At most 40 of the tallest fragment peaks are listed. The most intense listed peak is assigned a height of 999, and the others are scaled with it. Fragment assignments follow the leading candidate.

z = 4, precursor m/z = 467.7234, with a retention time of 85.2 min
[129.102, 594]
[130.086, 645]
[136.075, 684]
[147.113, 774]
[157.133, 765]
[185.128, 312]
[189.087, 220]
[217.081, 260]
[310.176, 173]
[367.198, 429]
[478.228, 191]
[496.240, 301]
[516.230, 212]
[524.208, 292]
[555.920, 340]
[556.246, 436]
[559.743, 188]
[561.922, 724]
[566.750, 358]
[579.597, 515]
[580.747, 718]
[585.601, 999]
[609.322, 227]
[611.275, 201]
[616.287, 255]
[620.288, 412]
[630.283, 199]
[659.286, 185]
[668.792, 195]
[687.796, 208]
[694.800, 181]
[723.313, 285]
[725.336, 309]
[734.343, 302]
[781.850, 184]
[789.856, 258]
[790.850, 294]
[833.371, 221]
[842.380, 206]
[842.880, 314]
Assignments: y(1) +K at 147.113, y(2) +Y at 310.176, y(3) +G at 367.198, y(4) +E at 496.240, y(5) +L at 609.322, y(12)^2 at 734.343, y(14)^2 +SE at 842.380, y(14)^3 at 561.922, y(15)^3 +A at 585.601, b(2) +LA at 185.128, b(9)^2 at 516.230, b(10)^2 +E at 580.747, b(11)^2 +V at 630.283, y(1)-18 at 129.102, y(1)-17 at 130.086, y(4)-18 at 478.228, y(11)-18^2 at 668.792, y(12)-18^2 at 725.336, y(13)-18^2 at 789.856, y(14)-18^2 at 833.371, a(2) at 157.133, int. SE-28 at 189.087, int. SE at 217.081, immonium Y at 136.075, y(14)^2 M+1 at 842.880
Top hit: LASELDHVQEVLEGYK with a calcium ion in place of two protons (+37.947 Da) (unlocalised) (prob. 0.90)
Neutral mass: 1866.864 Da

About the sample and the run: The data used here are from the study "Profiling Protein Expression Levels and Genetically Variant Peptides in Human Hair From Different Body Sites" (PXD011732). The sample comes from Homo sapiens. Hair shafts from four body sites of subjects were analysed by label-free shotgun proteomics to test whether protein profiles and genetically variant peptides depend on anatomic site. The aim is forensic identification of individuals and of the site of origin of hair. Proteins were digested with trypsin. Setup: Q Exactive, HCD.